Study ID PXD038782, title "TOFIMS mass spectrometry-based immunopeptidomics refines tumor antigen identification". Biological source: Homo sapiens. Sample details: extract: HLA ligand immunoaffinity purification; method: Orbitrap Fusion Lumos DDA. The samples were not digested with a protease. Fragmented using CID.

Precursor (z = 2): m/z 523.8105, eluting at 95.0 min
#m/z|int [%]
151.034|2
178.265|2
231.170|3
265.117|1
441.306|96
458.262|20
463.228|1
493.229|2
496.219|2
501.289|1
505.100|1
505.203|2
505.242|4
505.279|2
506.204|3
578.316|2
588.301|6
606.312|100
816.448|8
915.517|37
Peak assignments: 231.170 [y2 +VI] | 441.306 [y4 +PL] | 265.117 [b2 +TY] | 493.229 [b4 +LD] | 606.312 [b5 +I] | 816.448 [b7 +PL] | 915.517 [b8 +V] | 588.301 [b5-H2O] | 578.316 [a5]
Best match: TYLDIPLVI
How sure: 0.99
Modified residues: none
Chemical formula: C51H83N9O14
Monoisotopic mass: 1045.6059 Da
Bonds covered: 5 of 8
Taxon: Homo sapiens
Observed mass: 1045.606 Da
Order not shown by the fragments: T1-Y2, L3-D4, P6-L7